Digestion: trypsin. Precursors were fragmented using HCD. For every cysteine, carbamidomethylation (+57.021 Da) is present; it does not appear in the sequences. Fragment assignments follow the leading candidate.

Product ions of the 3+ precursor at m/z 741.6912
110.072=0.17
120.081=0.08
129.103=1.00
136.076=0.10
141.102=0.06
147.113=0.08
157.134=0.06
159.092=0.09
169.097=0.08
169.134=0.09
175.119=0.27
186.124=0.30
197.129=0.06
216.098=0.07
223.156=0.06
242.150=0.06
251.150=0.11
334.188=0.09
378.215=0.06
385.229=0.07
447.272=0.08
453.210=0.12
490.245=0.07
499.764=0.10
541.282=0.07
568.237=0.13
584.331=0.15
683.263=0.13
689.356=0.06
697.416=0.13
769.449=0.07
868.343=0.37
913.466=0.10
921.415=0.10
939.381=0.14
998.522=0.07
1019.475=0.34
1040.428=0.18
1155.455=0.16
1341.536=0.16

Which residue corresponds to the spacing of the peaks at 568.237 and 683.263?
The interval measures 115.026 and matches aspartate (D), residue mass 115.027.

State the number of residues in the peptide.
19 residues long.

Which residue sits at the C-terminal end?
It is arginine (R).

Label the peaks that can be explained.
immonium H (110.072) | immonium Y (136.076) | immonium W (159.092) | b2-NH3 (169.097) | int(PV-CO) (169.134) | y1 (175.119) | b2 (186.124) | int(PV) (197.129) | b5-H2O++ (251.150) | int(PVH) (334.188) | b7++ (385.229) | int(PVHL) (447.272) | y3 (453.210) | y4 (568.237) | int(PVHLH) (584.331) | y5 (683.263) | int(PVHLHI) (697.416) | b7 (769.449) | y7 (868.343) | y15++ (921.415) | y8 (939.381) | y17++ (1019.475) | y9 (1040.428) | y10 (1155.455) | y11 (1341.536)

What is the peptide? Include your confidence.
GKPVHLHIWDTAGQDDYDR
Confidence: almost certain

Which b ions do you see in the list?
b2 and b7.

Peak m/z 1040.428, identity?
The ion y9 gives the peak at m/z 1040.428; it corresponds to the last 9 residues (TAGQDDYDR), charge 1+.

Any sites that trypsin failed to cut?
Zero missed sites.